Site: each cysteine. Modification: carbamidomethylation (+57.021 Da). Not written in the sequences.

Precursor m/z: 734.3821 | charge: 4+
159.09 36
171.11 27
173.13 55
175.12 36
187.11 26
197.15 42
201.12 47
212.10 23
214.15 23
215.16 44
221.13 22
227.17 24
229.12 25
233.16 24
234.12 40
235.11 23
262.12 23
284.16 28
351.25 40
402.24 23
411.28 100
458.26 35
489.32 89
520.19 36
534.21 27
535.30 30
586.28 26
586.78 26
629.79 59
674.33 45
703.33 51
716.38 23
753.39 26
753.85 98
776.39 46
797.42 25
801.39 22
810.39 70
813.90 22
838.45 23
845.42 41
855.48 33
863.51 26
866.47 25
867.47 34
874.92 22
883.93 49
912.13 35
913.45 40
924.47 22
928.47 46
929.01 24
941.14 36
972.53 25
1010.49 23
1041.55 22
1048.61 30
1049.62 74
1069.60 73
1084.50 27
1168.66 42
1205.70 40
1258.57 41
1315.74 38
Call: LSTVANRIVDVFLTFSSGNHTSADNLR, probability 99%
PTMs: none
Chemical formula: C127H204N38O42
Calculated monoisotopic mass: 2933.4995 Da
Error: -0.1 ppm
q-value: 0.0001
Organism: Drosophila melanogaster
Neutral mass: 2933.499 Da
Stretches of unproven order: T3-V4, A5-D10, G18-N19, T21-D24, N25-L26
Peak annotations: y1 (175.12); y3 (402.24); y7 (776.39); y8 (913.45); y10 (1084.50); y11²⁺ (586.28); y12 (1258.57); y12²⁺ (629.79); y13²⁺ (703.33); y14²⁺ (753.85); y15²⁺ (810.39); y16²⁺ (883.93); y23³⁺ (845.42); y25³⁺ (912.13); y26³⁺ (941.14); b2 (201.12); b10 (1069.60); b10²⁺ (535.30); b11 (1168.66); b12 (1315.74); y15-H2O²⁺ (801.39); y16-H2O²⁺ (874.92); b3-H2O (284.16); a2 (173.13); int VA (171.11); int FS (235.11); y11²⁺ iso1 (586.78)

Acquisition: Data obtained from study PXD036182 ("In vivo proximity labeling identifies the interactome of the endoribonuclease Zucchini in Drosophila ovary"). Sample source (organism): Drosophila melanogaster. Sample conditions: material: ovary; genotype: transgenic Zucchini-TurboID; treatment: bait: Zucchini-TurboID; extract: streptavidin-enriched biotinylated peptides. Digest: trypsin. Spectra from Orbitrap Eclipse, fragmentation method HCD.